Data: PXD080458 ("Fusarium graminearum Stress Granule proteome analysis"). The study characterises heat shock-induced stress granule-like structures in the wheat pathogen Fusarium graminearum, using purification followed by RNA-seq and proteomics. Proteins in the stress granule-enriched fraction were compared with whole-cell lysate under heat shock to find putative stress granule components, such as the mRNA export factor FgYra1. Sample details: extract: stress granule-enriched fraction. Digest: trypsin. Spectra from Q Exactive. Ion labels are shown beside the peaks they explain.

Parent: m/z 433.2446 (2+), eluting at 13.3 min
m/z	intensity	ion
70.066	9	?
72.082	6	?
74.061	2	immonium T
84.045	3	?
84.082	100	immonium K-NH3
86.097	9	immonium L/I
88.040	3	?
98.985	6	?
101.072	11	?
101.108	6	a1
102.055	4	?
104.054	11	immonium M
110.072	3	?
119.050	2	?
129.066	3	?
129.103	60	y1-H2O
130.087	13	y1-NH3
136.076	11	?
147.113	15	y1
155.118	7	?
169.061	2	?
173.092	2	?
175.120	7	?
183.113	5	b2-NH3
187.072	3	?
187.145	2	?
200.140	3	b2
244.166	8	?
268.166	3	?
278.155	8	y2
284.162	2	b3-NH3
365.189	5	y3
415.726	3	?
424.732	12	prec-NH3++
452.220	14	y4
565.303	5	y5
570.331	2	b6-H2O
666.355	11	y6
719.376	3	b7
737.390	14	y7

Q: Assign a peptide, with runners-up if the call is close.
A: KATLSSMK (0.99)

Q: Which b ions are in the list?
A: b2 and b7.